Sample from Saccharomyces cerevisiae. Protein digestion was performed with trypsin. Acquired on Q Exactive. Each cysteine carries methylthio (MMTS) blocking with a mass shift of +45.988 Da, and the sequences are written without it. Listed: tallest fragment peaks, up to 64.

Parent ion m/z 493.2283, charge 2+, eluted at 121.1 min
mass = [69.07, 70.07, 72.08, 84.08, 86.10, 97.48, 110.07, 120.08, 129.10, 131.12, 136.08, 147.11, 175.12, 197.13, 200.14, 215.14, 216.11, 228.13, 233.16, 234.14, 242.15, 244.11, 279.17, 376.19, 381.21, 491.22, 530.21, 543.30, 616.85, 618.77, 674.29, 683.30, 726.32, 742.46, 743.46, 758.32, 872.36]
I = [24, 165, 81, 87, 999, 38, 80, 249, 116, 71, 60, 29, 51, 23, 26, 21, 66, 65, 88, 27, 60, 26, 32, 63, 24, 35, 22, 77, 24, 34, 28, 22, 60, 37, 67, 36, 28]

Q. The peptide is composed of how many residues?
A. The peptide is 8 residues long.

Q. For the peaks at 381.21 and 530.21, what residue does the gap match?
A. Spacing 149.00 -> cysteine (C) with methylthio (MMTS) blocking, residue mass 149.00.

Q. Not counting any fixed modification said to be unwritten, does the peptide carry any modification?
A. No, nothing to report.

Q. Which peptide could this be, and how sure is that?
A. LNLDCFSK (99%)

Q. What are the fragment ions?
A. 147.11 [y1], 234.14 [y2], 381.21 [y3], 530.21 [y4], 758.32 [y6], 872.36 [y7], 228.13 [b2], 129.10 [y1-H2O], 200.14 [a2], 84.08 [immonium K-NH3], 86.10 [immonium L/I], 120.08 [immonium F]

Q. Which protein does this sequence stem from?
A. Uncharacterized protein ANR2 (ANR2, P36090), residues 478 to 485.